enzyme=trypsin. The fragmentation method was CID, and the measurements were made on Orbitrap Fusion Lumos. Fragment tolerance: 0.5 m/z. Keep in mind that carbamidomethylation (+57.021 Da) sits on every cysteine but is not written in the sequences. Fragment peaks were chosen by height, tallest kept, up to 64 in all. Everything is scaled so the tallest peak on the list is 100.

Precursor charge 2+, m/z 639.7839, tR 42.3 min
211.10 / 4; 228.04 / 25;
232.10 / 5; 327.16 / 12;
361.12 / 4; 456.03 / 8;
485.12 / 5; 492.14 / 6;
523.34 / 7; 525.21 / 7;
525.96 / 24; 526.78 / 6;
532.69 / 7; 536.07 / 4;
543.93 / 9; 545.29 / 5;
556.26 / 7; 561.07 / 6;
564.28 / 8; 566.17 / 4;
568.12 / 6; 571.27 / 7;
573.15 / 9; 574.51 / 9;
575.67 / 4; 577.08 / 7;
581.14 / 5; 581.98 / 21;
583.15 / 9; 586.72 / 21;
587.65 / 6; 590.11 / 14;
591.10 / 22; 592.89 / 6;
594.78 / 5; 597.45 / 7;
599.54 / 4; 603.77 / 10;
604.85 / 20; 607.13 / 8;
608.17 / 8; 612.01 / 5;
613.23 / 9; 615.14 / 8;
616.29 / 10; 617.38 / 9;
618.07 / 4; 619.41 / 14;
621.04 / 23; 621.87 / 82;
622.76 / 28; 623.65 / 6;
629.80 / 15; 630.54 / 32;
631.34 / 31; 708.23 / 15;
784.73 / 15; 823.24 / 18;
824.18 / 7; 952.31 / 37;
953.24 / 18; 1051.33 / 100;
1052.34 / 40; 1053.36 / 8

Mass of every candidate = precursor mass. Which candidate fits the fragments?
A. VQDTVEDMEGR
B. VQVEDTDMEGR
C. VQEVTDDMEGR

Answer: B
Compare the matched b and y ions: 8 for A, 14 for B and 10 for C.

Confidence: confident
What each peak is:
211.10  b2-NH3
228.04  b2
232.10  y2
327.16  b3
361.12  y3
492.14  y4
571.27  b5
590.11  y10^2 or y5-NH3
607.13  y5
630.54  p-H2O^2
708.23  y6
823.24  y7
824.18  y7 iso1
952.31  y8
953.24  y8 iso1
1051.33  y9
1052.34  y9 iso1